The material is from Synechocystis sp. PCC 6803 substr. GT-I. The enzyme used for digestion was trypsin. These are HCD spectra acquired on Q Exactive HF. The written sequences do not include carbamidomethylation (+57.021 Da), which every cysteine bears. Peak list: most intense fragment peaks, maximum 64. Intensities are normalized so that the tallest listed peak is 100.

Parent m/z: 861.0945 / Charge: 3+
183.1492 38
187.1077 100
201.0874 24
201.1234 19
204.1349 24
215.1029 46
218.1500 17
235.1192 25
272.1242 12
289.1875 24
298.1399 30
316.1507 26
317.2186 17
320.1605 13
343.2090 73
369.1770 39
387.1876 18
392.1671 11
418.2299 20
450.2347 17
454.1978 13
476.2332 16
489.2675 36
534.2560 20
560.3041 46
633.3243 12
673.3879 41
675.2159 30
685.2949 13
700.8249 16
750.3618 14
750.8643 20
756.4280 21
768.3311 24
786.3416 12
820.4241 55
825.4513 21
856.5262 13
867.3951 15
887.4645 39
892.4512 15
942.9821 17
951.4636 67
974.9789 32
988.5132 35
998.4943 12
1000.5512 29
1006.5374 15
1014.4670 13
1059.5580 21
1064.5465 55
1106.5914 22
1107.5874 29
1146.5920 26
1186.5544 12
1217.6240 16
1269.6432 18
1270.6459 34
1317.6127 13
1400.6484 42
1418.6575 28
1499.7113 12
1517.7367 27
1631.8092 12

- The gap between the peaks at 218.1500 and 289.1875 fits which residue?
  Delta = 71.0375; match: alanine (A) (residue mass 71.0371).

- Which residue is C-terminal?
  The residue is lysine (K).

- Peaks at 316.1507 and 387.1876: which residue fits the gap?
  The spacing of 71.0369 matches alanine (A), whose residue mass is 71.0371.

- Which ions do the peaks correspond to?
  187.1077 (a2), 951.4636 (y9), 820.4241 (y8), 1064.5465 (y10), 560.3041 (y6), 215.1029 (b2), 1400.6484 (b13-H2O), 673.3879 (y7), 887.4645 (y9-CH4SO), 369.1770 (b4-H2O), 489.2675 (y5), 974.9789 (y18++), 298.1399 (b3-H2O), 1000.5512 (y10-CH4SO), 1418.6575 (b13), 1517.7367 (b14), 316.1507 (b3), 1146.5920 (y11-NH3), 235.1192 (int PH), 289.1875 (y3), 201.0874 (int AE), 756.4280 (y8-CH4SO), 750.8643 (b14-H2O++ isotope), 534.2560 (b5), 418.2299 (y4), 201.1234 (y2-NH3), 387.1876 (b4), 942.9821 (y18-CH4SO++), 218.1500 (y2), 700.8249 (b13-H2O++), 476.2332 (y9++), 750.3618 (b14-H2O++), 685.2949 (int PHTYDA), 1317.6127 (b12), 320.1605 (int TAF), 1499.7113 (b14-H2O), 272.1242 (int AAE), 633.3243 (b6), 392.1671 (int LMM(ox))

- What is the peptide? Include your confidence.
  {"DVTAFVPHTYDATVLMM(ox)LAAEAAK": "confident, 98%"}